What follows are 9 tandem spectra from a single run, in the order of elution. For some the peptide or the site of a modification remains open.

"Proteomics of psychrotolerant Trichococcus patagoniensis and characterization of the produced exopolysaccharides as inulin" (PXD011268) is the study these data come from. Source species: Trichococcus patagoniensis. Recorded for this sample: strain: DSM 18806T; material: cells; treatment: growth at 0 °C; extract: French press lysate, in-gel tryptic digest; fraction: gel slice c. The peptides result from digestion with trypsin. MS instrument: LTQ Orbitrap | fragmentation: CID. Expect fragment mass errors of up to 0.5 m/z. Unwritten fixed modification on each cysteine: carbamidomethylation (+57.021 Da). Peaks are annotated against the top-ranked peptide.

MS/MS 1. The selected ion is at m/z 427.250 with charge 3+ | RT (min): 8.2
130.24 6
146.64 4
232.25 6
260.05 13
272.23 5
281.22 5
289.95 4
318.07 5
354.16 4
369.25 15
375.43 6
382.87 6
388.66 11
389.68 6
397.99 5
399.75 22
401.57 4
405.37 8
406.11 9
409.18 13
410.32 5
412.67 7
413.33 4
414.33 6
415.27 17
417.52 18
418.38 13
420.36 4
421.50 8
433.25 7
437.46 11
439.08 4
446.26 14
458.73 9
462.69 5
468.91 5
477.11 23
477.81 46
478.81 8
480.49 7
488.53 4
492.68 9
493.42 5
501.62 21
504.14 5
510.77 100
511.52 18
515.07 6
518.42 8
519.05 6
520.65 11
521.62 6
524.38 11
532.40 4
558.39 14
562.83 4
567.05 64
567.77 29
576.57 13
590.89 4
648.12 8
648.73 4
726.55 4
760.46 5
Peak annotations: no ion series assigned
Putative IDs: no reliable match

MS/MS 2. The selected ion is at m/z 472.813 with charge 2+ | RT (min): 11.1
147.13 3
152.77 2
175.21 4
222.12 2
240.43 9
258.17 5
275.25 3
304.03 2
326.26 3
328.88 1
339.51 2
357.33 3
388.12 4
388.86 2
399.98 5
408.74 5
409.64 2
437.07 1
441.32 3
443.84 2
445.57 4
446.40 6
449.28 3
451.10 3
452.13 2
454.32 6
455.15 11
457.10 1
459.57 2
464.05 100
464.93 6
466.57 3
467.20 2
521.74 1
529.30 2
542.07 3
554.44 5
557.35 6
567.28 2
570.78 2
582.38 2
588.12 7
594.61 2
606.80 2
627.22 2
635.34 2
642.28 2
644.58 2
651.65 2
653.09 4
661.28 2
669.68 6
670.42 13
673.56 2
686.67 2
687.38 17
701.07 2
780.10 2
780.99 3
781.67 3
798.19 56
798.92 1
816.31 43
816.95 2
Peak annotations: 147.13: y1 +K; 275.25: y2 +K; 388.12: y3 +L; 687.38: y6 +VSI; 816.31: y7 +E; 357.33: b3 +KEV; 557.35: b5 +SI; 670.42: b6 +L; 798.19: b7 +K; 464.05: parent-H2O++
Putative IDs: {"KEVSILKK": "99%"}
PTMs: none
Formula: C43H81N11O12
Share of listed intensity explained: 60%
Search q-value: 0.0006

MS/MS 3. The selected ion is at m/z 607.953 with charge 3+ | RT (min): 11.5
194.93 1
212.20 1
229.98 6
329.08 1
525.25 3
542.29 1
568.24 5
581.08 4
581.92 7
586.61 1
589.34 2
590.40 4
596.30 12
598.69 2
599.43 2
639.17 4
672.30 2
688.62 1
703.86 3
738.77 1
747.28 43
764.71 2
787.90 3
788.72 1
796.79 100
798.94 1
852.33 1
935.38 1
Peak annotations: 525.25: y8++; 581.92: y9++ +I; 639.17: y10++ +D; 703.86: y11++ +E; 747.28: y12++ +S; 796.79: y13++ +V; 229.98: b2 +TQ; 787.90: y13-H2O++
Putative IDs: {"TQVSEDIM[Oxidation]NNNQKER": "99%"}
PTMs: oxidation on M8
Formula: C71H120N24O30S
Share of listed intensity explained: 77%
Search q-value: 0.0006

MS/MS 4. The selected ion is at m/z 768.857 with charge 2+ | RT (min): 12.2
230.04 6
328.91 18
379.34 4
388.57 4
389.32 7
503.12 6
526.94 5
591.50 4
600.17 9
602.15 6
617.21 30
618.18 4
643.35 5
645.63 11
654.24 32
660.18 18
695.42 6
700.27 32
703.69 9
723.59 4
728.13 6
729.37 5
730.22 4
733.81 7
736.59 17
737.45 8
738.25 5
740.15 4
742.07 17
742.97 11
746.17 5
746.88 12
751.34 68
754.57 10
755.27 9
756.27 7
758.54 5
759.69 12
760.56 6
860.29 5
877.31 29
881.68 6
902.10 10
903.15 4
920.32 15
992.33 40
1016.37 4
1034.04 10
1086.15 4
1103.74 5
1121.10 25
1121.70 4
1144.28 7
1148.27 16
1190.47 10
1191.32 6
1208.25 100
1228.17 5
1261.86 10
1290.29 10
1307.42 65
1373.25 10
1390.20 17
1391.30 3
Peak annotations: 503.12: y4; 617.21: y5 +N; 877.31: y7 +IM[Oxidation]; 992.33: y8 +D; 1121.10: y9 +E; 1208.25: y10 +S; 1307.42: y11 +V; 654.24: y11++; 230.04: b2 +TQ; 328.91: b3 +V; 660.18: b6 +SED; 920.32: b8 +IM[Oxidation]; 1034.04: b9 +N; 1148.27: b10 +N; 1390.20: b12 +NQ; 600.17: y5-NH3; 746.17: y6-H2O; 860.29: y7-NH3; 1190.47: y10-H2O; 1290.29: y11-NH3; 526.94: b5-H2O; 755.27: b7-H2O; 902.10: b8-H2O; 1016.37: b9-H2O; 1373.25: b12-NH3; 759.69: parent-H2O++; 618.18: y5 M+1; 1391.30: b12 M+1
Putative IDs: {"TQVSEDIM[Oxidation]NNNQK": "99%"}
PTMs: oxidation on M8
Formula: C60H101N19O26S
Share of listed intensity explained: 61%
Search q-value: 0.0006

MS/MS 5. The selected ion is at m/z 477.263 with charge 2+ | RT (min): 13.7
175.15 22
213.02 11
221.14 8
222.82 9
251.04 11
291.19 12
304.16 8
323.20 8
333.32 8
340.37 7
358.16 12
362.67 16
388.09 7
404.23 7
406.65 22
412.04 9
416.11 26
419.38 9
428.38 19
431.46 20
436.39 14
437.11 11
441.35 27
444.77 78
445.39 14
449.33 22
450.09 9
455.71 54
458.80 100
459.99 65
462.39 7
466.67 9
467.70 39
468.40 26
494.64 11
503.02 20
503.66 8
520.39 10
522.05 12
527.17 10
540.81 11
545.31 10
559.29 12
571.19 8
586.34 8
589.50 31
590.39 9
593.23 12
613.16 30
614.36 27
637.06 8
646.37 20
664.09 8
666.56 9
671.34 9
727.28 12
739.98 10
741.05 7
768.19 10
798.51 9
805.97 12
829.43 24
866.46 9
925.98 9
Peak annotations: no ion series assigned
Putative IDs: unassigned

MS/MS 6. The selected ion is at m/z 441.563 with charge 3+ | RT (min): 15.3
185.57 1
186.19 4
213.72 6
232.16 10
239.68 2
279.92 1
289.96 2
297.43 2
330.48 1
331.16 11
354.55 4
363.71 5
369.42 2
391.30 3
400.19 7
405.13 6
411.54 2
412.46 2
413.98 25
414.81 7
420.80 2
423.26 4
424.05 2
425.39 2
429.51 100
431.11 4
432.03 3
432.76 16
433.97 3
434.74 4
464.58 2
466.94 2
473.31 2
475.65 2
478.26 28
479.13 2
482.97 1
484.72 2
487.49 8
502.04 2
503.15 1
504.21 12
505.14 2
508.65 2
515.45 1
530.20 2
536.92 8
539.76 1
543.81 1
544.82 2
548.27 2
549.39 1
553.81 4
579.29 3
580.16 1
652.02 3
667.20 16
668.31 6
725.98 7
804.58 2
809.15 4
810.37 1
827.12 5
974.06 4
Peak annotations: 232.16: y2 +GR; 331.16: y3 +V; 478.26: y4 +F; 239.68: y4++; 579.29: y5 +T; 504.21: y9++; 553.81: y10++ +V; 423.26: b8++; 479.13: y4 M+1; 580.16: y5 M+1
Putative IDs: {"ESVGKNETFVGR": "99%"}
PTMs: none
Formula: C56H91N17O20
Share of listed intensity explained: 20%
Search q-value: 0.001

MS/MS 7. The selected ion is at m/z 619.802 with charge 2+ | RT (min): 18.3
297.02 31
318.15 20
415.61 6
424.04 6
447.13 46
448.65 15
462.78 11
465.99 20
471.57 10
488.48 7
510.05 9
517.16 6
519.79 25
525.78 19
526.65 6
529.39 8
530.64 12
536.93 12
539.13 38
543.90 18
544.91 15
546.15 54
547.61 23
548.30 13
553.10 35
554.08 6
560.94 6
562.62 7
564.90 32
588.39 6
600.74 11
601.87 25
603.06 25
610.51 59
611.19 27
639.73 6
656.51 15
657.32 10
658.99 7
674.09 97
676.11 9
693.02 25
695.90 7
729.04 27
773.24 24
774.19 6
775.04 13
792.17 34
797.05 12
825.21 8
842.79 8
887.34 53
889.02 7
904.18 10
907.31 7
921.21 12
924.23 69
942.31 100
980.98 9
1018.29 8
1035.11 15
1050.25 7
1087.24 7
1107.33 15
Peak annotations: 318.15: y3 +NGK; 447.13: y4 +E; 546.15: y5 +V; 674.09: y6 +Q; 773.24: y7 +V; 887.34: y8 +N; 1050.25: y9 +Y; 525.78: y9++; 1107.33: y10 +G; 465.99: b4; 564.90: b5 +V; 693.02: b6 +Q; 792.17: b7 +V; 921.21: b8 +E; 1035.11: b9 +N; 676.11: b6-NH3; 775.04: b7-NH3; 904.18: b8-NH3; 1018.29: b9-NH3; 610.51: parent-H2O++
Putative IDs: {"MGYNVQVENGK": "99%"}
PTMs: none
Formula: C52H83N15O18S
Share of listed intensity explained: 44%
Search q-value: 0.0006

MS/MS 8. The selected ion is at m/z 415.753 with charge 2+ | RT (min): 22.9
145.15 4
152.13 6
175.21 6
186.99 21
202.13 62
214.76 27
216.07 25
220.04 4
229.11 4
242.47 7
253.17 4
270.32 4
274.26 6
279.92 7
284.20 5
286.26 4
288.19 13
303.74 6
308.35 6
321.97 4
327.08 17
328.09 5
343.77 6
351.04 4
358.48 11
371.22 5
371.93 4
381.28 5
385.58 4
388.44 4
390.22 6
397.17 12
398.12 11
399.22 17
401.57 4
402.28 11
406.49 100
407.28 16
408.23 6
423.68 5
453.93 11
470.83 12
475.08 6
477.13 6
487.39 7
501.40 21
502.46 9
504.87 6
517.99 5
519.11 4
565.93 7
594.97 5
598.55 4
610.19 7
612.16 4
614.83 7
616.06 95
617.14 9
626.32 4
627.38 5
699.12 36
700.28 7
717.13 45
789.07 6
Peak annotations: no ion series assigned
Putative IDs: no reliable match

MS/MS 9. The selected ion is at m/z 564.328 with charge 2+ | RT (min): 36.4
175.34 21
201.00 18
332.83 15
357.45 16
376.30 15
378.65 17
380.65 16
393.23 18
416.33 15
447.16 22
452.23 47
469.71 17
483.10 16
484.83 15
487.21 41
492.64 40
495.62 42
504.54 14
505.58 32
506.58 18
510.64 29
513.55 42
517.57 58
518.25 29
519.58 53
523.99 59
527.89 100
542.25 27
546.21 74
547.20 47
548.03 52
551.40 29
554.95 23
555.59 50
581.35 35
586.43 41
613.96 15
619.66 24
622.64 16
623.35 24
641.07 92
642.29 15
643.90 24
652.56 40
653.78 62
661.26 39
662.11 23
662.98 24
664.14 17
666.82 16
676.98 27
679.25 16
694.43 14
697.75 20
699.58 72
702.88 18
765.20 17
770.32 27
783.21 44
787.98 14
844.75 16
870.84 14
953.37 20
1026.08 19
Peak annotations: 416.33: y4; 487.21: y5 +A; 586.43: y6 +V; 699.58: y7 +L; 201.00: b2 +EA; 542.25: b5 +DIL; 783.21: b8 +VAA; 953.37: b10 +IG; 623.35: b6-H2O; 694.43: b7-H2O; 765.20: b8-H2O; 555.59: parent-H2O++
Putative IDs: {"EADILVAAIGR": "99%"}
PTMs: none
Formula: C49H86N14O16
Share of listed intensity explained: 19%
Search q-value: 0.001